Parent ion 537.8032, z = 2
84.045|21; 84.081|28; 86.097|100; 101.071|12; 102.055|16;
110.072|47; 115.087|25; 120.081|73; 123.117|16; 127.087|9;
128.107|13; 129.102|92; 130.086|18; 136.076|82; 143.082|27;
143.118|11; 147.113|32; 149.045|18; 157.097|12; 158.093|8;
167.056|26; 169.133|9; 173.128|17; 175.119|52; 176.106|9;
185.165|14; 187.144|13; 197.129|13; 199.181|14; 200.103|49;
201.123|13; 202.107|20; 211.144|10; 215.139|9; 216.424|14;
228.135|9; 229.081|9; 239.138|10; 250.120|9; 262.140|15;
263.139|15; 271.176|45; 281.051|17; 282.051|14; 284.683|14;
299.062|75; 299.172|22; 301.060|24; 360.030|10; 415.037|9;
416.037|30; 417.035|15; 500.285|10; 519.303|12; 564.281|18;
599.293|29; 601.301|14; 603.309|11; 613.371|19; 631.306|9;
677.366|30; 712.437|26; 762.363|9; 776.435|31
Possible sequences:
- AAGVVLEM[Oxidation]IR, 0.99
Formula: C46H83N13O14S
Intensity explained: 34%
Protein: RuvB-like 2 (Ruvbl2, Q9WTM5)
Taxon: Mus musculus
Observed mass: 1073.592 Da
Peaks accounted for:
y1 175.119
y4 564.281
y5 677.366
y6 776.435
b2 143.082
b3 200.103
b4 299.172
y1-NH3 158.093
y2-NH3 271.176
y4-CH4SO 500.285
y5-CH4SO 613.371
y6-CH4SO 712.437
a2 115.087
AGV internal 228.135
imm. E-H2O 84.045
imm. L/I 86.097
imm. E 102.055

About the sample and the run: In terms of species, the sample is from Mus musculus. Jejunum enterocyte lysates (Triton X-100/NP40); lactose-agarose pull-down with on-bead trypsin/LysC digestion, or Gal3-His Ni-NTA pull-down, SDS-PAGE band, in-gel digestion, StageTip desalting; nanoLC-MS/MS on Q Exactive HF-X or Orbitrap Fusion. The sample: strain: C57BL/6; material: jejunum enterocytes. Proteins were cut into peptides with trypsin. Fragmented by HCD.